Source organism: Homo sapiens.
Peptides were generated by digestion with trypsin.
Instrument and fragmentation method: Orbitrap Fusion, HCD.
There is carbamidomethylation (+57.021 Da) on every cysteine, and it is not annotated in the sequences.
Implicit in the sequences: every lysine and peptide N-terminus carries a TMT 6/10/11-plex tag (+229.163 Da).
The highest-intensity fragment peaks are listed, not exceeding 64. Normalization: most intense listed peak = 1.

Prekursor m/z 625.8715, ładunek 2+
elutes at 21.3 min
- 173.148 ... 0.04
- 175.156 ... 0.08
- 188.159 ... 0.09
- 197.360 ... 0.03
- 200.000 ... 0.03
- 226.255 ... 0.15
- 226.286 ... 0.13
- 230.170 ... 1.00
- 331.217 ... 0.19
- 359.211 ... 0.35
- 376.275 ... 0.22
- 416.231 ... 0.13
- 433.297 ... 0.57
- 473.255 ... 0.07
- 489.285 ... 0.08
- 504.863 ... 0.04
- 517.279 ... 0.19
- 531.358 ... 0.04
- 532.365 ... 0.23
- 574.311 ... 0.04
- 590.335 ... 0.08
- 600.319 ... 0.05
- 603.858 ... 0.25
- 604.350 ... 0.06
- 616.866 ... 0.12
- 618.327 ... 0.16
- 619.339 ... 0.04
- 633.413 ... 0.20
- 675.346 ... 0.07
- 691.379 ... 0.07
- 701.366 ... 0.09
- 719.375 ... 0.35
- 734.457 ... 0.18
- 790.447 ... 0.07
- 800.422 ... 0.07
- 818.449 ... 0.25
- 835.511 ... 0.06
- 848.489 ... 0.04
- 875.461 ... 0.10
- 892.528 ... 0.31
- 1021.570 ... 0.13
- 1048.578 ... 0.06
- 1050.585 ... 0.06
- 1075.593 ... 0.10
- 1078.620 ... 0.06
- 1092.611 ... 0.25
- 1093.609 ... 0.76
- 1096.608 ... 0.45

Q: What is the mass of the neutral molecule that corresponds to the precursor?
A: 1249.728 Da, where the mass equals 2 times (m/z − 1.00728).

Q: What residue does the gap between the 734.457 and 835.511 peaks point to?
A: Delta = 101.054; match: threonine (T) (residue mass 101.048).

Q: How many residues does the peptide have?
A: Residues: 8.

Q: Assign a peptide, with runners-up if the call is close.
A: EGTTTVGK, 0.99

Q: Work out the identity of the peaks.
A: 230.170 is tag ion; 331.217 is a1+; 359.211 is b1+; 376.275 is y1+; 416.231 is b2+; 433.297 is y2+; 489.285 is a3+; 517.279 is b3+; 532.365 is y3+; 590.335 is a4+; 600.319 is b4-H2O+; 616.866 is precursor-H2O++; 618.327 is b4+; 633.413 is y4+; 691.379 is a5+; 701.366 is b5-H2O+; 719.375 is b5+; 734.457 is y5+; 790.447 is a6+; 800.422 is b6-H2O+; 818.449 is b6+; 835.511 is y6+; 875.461 is b7+; 892.528 is y7+

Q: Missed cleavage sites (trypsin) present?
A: It has none.

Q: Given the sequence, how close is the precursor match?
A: m/z (calc) = 625.8715; error = +0.1 ppm.

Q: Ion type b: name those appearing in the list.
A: b1, b2, b3, b4, b5, b6 and b7.

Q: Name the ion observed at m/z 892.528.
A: m/z 892.528, ion y7+, the last 7 residues (GTTTVGK), charge 1+.